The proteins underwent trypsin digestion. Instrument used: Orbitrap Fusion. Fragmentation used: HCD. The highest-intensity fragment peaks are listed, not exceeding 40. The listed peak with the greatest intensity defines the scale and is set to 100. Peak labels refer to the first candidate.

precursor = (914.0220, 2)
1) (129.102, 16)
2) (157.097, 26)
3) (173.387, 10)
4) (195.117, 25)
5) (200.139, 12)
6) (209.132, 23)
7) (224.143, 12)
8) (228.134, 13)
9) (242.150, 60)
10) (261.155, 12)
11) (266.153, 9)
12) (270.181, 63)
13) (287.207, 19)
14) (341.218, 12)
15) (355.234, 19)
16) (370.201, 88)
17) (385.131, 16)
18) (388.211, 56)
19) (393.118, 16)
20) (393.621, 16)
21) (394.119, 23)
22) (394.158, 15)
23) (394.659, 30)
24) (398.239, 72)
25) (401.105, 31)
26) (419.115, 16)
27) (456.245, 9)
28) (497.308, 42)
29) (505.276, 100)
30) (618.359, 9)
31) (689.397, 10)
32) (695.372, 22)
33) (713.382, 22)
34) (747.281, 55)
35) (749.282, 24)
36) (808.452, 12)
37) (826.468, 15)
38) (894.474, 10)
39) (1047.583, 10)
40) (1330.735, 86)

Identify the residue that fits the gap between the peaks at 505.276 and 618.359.
The interval measures 113.083 and matches leucine or isoleucine (L/I), residue mass 113.084.

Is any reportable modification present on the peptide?
Yes. What should be reported: carbamylation on the N-terminus.

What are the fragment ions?
261.155,y2+ +NK
505.276,y4+ +PF
618.359,y5+ +I
689.397,y6+ +A
1047.583,y10+
1330.735,y13+ +PSV
157.097,b1+ +[Carbamyl]-L
270.181,b2+ +I
398.239,b3+ +Q
497.308,b4+ +V
129.102,a1+
341.218,internal-IQV
456.245,internal-PSVAT

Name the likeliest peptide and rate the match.
[Carbamyl]-LIQVPSVATSVAIPFNK - strong

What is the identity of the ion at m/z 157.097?
m/z 157.097 is assigned as b1+, that is, the first residue (L), charge 1+.

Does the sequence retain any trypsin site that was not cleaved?
No missed sites.

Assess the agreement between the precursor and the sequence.
The expected m/z is 914.0224, making the error -0.4 ppm.